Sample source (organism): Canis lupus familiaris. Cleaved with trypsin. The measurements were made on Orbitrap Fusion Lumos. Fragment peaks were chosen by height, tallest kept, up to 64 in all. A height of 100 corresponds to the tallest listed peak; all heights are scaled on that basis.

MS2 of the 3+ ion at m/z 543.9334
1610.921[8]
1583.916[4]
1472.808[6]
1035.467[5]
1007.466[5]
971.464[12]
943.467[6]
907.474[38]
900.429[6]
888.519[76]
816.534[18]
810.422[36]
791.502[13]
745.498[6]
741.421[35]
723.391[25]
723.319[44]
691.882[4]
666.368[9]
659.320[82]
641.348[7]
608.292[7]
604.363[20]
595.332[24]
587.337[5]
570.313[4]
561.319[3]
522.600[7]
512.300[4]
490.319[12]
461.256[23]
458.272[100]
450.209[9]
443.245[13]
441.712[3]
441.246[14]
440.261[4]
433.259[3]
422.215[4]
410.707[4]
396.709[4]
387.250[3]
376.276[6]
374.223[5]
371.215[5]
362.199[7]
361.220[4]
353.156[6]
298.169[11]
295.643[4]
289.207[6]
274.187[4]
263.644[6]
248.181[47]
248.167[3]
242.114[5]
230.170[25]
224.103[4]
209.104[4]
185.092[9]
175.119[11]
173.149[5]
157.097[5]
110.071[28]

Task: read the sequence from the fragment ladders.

Neutral precursor mass: 1628.778 Da, from m/z 543.9334 at charge 3+.

The y series goes from the C-terminus, and its starting value is water plus a proton (19.018):
y1 175.119: +156.101 = R
y2 274.187: +99.068 = V
y3 361.220: +87.033 = S
y4 458.272: +97.052 = P
y5 595.332: +137.060 = H
y6 666.368: +71.036 = A
y7 723.391: +57.023 = G
y8 810.422: +87.031 = S
y9 907.474: +97.052 = P
Between the last y ion and the whole peptide (MH+): 722.31 = an unread stretch

b series, N-terminal residue first, counted from a proton (1.007):
b2 374.223: +373.216 = possibly G + S, after taking off the terminal +229.16 (order not shown)
b3 461.256: +87.033 = S
b4 608.292: +147.036 = M(+15.99)
b5 723.319: +115.027 = D
b? 1035.467: +312.148 = an unread stretch

What the steps support is {373.216}SM[Oxidation]DPSGAHPSVR; they leave the rest open.

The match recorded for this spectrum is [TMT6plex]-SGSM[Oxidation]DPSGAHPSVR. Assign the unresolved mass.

373.216 = [TMT6plex]-SG (calculated 373.216)
Peptide mass: 1628.778 Da (calculated).

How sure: almost certain
Ion assignments:
110.07 → H immonium
157.10 → int(PS-CO)
175.12 → y1
185.09 → int(PS)
209.10 → int(AH)
224.10 → int(PSG-H2O)
230.17 → intact tag
242.11 → int(PSG)
274.19 → y2
289.21 → a1
298.17 → y5(2+)
353.16 → int(SGAH)
361.22 → y3
362.20 → y7(2+)
374.22 → b2
396.71 → y8-H2O(2+)
433.26 → a3
440.26 → y4-H2O
441.25 → y4-NH3
443.25 → b3-H2O
450.21 → int(PSGAH)
458.27 → y4
461.26 → b3
522.60 → precursor-CH4SO(3+)
595.33 → y5
608.29 → b4
659.32 → b5-CH4SO
666.37 → y6
723.32 → b5
723.39 → y7
810.42 → y8
900.43 → b8-CH4SO
907.47 → y9
971.46 → b9-CH4SO
1007.47 → a9
1035.47 → b9